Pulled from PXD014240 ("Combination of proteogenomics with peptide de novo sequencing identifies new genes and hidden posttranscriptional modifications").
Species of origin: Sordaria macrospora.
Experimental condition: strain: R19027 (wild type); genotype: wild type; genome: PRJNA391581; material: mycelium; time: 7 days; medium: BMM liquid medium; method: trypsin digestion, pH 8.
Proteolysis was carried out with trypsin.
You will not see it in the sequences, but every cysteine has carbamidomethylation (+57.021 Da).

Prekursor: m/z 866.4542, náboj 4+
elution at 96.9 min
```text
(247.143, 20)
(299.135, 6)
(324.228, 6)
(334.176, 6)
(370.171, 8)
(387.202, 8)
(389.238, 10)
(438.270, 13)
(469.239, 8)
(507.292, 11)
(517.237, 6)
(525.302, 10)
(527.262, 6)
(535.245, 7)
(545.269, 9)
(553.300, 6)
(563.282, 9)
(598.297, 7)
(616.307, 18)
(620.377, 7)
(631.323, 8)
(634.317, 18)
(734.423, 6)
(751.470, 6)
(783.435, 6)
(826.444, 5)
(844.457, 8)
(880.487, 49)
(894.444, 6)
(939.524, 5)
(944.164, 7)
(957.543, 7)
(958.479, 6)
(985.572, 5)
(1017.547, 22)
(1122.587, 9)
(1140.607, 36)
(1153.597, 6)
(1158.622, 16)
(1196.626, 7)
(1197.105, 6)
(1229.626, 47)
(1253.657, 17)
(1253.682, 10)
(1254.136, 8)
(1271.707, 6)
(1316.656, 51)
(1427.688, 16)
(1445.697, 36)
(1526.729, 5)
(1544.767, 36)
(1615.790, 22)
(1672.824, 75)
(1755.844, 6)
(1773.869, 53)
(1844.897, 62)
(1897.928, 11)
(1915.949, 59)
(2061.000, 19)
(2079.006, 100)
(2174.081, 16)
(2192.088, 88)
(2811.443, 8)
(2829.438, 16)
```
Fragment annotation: y3 = 389.238, y7 = 783.435, y8 = 880.487, y9 = 1017.547, y11 = 1229.626, y12 = 1316.656, y13 = 1445.697, y14 = 1544.767, y15 = 1615.790, y16 = 1672.824, y17 = 1773.869, y18 = 1844.897, y19 = 1915.949, y19++ = 958.479, y20 = 2079.006, y21 = 2192.088, y27 = 2829.438, b2 = 247.143, b3 = 334.176, b6 = 563.282, b7 = 634.317, b9 = 844.457, b10 = 957.543, b12 = 1158.622, b13 = 1271.707, y13-H2O = 1427.688, y17-H2O = 1755.844, y19-H2O = 1897.928, y20-H2O = 2061.000, y21-H2O = 2174.081, y27-H2O = 2811.443, b4-H2O = 387.202, b6-H2O = 545.269, b7-H2O = 616.307, b9-H2O = 826.444, b10-H2O = 939.524, b12-H2O = 1140.607, b13-H2O = 1253.682, PLL internal = 324.228, PLLN internal = 438.270, PLLNS internal = 525.302
Sequence: VFSASAAPLLNSIIYAATGAVESPDHPGHSILEK - 99%
Elemental formula: C156H244N40O49
Error: +1.3 ppm
Explained intensity: 86%
Backbone bonds with an ion: 22 of 33
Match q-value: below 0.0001
Protein match: Uncharacterized protein (SMACR_02840, A0A8S8ZV32)
Neutral mass: 3461.788 Da
Order not shown by the fragments: V1-F2, A4-A6, P8-L9, N11-S12, P24-D25, G28-I31, L32-K34